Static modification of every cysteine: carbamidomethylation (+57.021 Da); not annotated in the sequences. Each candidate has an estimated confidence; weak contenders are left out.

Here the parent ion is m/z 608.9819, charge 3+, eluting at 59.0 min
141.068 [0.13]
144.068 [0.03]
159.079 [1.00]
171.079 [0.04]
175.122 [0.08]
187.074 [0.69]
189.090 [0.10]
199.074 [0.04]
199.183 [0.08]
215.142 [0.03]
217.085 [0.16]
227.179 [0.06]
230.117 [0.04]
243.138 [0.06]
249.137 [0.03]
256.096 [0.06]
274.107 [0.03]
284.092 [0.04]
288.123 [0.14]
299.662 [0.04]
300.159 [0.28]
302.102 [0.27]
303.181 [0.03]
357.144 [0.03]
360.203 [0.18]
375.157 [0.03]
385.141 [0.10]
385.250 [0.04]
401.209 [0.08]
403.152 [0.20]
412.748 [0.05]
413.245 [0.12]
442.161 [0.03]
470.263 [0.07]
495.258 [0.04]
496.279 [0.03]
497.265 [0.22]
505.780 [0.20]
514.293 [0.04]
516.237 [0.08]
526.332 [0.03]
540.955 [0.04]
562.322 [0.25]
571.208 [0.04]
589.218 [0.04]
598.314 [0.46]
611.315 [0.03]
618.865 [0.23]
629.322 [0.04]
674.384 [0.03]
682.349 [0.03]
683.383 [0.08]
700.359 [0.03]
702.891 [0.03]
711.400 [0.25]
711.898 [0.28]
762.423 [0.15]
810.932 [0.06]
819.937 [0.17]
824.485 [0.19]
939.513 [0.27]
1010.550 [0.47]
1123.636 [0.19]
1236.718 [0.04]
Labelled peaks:
a2	159.08
y1	175.12
b2	187.07
internal-DT-CO	189.09
internal-DT-H2O	199.07
internal-LL-CO	199.18
internal-IT	215.14
internal-DT	217.09
internal-LL	227.18
internal-EL	243.14
y4^2	249.14
a3	274.11
b3-H2O	284.09
internal-ADT	288.12
y5^2	299.66
internal-GEL	300.16
b3	302.10
y2	303.18
y3	360.20
a4	375.16
b4-H2O	385.14
internal-TGEL	401.21
b4	403.15
y7^2	412.75
internal-GELL	413.25
b5-H2O	442.16
y8^2	470.26
y4	497.27
y9^2	505.78
y10^2	562.32
b6-H2O	571.21
b6	589.22
y5	598.31
y11^2	618.87
y12-H2O^2	674.38
y12^2	683.38
y13-H2O^2	702.89
y6	711.40
y13^2	711.90
y14^2	762.42
y15-H2O^2	810.93
y15^2	819.94
y7	824.49
y8	939.51
y9	1010.55
y10	1123.64
y11	1236.72
Likeliest peptide: DADTGELLADLITHGQR, probability 99%
Mods: none | Theoretical neutral mass: 1823.9014 Da | Matched intensity: 91% | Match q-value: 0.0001 | Precursor neutral mass: 1823.924 Da | Order not shown by the fragments: D1-A2

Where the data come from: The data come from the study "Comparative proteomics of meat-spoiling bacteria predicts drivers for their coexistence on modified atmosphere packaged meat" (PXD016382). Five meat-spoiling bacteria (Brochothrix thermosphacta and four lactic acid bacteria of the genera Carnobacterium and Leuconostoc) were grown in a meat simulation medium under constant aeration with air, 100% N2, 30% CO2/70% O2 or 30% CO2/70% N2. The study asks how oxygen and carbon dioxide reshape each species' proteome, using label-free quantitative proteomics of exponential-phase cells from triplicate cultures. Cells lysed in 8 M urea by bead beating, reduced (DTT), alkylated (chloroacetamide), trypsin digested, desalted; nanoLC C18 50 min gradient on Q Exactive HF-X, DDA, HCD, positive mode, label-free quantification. Sample conditions: material: bacterial cells; medium: meat simulation medium; time: exponential growth phase. Digest: trypsin. Acquired on Q Exactive HF-X with HCD.